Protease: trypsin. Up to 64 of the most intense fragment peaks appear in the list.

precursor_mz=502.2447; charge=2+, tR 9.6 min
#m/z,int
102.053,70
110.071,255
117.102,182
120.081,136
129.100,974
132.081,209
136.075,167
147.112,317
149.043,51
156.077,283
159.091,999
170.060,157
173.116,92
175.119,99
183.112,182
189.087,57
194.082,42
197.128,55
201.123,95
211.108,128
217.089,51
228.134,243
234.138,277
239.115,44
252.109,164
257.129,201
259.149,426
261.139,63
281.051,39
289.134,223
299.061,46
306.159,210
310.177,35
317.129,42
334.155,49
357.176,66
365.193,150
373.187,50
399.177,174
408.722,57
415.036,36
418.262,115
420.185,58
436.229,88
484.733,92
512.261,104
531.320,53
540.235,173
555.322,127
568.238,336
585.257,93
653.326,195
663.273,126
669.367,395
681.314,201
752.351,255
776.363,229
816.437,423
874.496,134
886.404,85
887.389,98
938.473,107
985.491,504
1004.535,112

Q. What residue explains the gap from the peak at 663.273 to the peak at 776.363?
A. Observed difference: 113.090. Matching residue: leucine or isoleucine (L/I). Residue mass: 113.084.

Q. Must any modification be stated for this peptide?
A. No, none.

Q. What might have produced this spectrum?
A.
* VQLNEYTH, 99%

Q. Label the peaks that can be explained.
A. 156.08 y1; 257.13 y2; 420.19 y3; 663.27 y5; 776.36 y6; 228.13 b2; 239.12 y2-H2O; 886.40 y7-H2O; 887.39 y7-NH3; 211.11 b2-NH3; 110.07 H immonium; 136.08 Y immonium

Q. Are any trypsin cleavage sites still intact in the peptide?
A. No, none.

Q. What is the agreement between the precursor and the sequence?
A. m/z (calc) = 502.2458; error = -2.2 ppm.

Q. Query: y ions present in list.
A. y1, y2, y3, y5 and y6.